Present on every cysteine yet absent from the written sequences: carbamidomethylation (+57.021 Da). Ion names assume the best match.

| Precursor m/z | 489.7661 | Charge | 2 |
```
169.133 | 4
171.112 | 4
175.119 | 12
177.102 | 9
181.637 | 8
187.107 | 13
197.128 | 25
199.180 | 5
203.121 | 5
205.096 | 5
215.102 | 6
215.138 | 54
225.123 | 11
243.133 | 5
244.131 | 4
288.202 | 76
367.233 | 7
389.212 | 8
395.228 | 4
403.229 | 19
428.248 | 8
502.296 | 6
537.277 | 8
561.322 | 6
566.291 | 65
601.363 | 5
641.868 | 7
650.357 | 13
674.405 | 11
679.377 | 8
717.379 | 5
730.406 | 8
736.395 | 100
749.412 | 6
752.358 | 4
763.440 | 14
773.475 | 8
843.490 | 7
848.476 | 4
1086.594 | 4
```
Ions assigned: 175.119 is y1 +R | 288.202 is y2 +L | 403.229 is y3 +D | 566.291 is y4 +Y | 679.377 is y5 +L | 736.395 is y6 +G | 243.133 is b2 +EI | 225.123 is b2-H2O | 395.228 is b4-H2O | 215.138 is a2 | 171.112 is internal-IG
ID: EIGLYDLR (99%)
Mods: none | Precursor error: -0.6 ppm | Intensity explained: 61% | Backbone bonds with an ion: 6 of 7 | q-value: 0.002 | Species: Saccharomyces cerevisiae | Measured neutral mass: 977.518 Da | Cleavage: one end was not made by the enzyme

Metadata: Material from Saccharomyces cerevisiae was analysed. Digested with trypsin. The measurements used Orbitrap Eclipse as the mass spectrometer and HCD for fragmentation.